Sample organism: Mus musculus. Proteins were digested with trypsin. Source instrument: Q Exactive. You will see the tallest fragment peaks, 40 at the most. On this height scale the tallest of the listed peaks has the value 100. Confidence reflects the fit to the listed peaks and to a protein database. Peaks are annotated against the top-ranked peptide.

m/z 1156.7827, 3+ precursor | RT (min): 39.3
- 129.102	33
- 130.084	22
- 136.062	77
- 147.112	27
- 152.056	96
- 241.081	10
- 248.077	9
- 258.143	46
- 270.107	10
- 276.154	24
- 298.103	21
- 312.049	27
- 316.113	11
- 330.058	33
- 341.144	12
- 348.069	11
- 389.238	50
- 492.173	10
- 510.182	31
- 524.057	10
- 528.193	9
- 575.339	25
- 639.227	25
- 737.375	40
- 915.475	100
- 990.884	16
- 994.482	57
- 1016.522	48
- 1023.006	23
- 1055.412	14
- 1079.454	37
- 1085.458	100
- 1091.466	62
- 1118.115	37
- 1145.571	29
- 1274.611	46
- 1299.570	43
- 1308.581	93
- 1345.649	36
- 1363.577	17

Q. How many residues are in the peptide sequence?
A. Residue count: 29.

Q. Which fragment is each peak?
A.
147.112  y1 +K
276.154  y2 +E
389.238  y3 +L
575.339  y5 +SV
915.475  y8 +PNE
1016.522  y9 +T
1145.571  y10 +E
1274.611  y11 +E
1345.649  y12 +A
737.375  y13(2+) +K
994.482  y17(2+)
316.113  b3 +EGE
129.102  y1-18
130.084  y1-17
258.143  y2-18
1308.581  y23-98(2+)
298.103  b3-18
528.193  b5-98
341.144  int. PNE

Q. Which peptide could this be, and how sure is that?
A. EGEET(ph)EGS(ph)EEEDRENDKAEETPNESVLEK (99%)

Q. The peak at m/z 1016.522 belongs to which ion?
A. At m/z 1016.522 the ion is y9, which denotes the last 9 residues (TPNESVLEK), charge 1+.

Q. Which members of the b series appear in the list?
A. b3.

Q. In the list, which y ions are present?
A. y1, y2, y3, y5, y8, y9, y10, y11, y12, y13 and y17.